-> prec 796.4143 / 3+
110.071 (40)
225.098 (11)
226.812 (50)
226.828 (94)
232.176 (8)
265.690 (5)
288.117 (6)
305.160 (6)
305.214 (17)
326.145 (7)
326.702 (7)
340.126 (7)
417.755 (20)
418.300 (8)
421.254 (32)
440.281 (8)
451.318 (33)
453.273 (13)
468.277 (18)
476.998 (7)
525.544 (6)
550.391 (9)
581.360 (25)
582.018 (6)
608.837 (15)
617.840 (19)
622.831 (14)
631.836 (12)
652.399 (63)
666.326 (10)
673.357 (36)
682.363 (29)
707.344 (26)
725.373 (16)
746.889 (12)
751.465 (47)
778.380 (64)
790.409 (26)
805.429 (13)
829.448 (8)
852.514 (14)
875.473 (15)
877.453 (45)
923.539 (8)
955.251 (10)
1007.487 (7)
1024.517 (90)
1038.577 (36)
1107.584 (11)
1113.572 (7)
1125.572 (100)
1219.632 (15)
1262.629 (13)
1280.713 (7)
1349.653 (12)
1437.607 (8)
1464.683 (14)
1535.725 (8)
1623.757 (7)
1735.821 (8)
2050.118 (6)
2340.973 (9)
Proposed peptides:
1. [TMTpro]-YLAVTADSHTFVAGNDVFR, probability 0.99
PTMs: a TMTpro tag on the N-terminus
Molecular formula: C102[13C]7H164N26[15N]2O32
Calculated mass: 2386.2242 Da
Mass error: -1.3 ppm
Share of listed intensity explained: 69%
Bonds covered: 14 of 18
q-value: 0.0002
Source protein: Uncharacterized protein (Bd2391, Q6MKJ7)
Residues: 380-398
Taxon: Bdellovibrio bacteriovorus
Neutral mass: 2386.221 Da
Stretches of unproven order: G14-D16, V17-R19
Annotated peaks:
y_3	421.25
y_6	707.34
y_7	778.38
y_8	877.45
y_9	1024.52
y_10	1125.57
y_11	1262.63
y_12	1349.65
y_13	1464.68
y_14	1535.73
y_16	1735.82
b_1	468.28
b_2	581.36
b_3	652.40
b_4	751.47
b_5	852.51
b_6	923.54
b_7	1038.58
b_9^2	631.84
b_10^2	682.36
b_12^2	805.43
y_2-NH3	305.16
y_9-NH3	1007.49
y_12-H2O^2	666.33
b_8-H2O	1107.58
b_9-H2O^2	622.83
b_10-H2O^2	673.36
b_11-H2O^2	746.89
a_1	440.28
p-H2O^3	790.41
int. SH	225.10
int. TAD	288.12
int. SHT	326.15
int. DSH	340.13
immonium H	110.07
tag ion	305.21

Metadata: The biological source of the sample is Bdellovibrio bacteriovorus HD100. The proteins had been digested by trypsin. The mass spectrometer used for acquisition was Orbitrap Fusion Lumos.